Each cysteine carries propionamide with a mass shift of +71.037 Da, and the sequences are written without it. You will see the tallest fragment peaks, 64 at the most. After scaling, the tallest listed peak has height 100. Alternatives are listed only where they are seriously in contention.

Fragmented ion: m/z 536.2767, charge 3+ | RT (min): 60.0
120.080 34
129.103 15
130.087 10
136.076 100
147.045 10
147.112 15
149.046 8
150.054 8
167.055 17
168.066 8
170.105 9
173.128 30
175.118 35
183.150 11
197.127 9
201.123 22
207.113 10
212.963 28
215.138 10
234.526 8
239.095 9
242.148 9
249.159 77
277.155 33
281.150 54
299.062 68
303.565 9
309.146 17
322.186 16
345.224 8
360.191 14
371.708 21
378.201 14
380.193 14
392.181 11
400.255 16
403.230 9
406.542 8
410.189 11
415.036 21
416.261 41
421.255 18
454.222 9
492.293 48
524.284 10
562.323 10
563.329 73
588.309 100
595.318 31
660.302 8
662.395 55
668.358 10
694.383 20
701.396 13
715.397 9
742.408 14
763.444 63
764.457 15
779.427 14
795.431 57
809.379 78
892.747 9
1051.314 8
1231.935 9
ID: ELHLSDNPLGDAGLR
Certainty: firm, 99%
Modified residues: none; Calculated monoisotopic mass: 1605.8111 Da; Precursor mass error: -1.7 ppm; Backbone bonds with an ion: 7 of 14; Protein: Ribonuclease inhibitor (RNH1, A0AAA9SSX1); Position in protein: 186-200; Species: Bos taurus; Residues whose order the peaks leave open: E1-H3, L4-N7, G10-D11, G13-L14
Peak assignments:
175.118	y1
215.138	a2
345.224	y3
380.193	b3
416.261	y4
588.309	y6
701.396	y7
809.379	b7

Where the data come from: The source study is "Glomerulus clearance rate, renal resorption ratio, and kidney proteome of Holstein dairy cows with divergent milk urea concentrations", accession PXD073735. Derived from Bos taurus. Experimental condition: strain: German Holstein; material: kidney cortex and medulla; medium: total mixed ration, 15% crude protein. Digested with trypsin. Instrument = Q Exactive HF.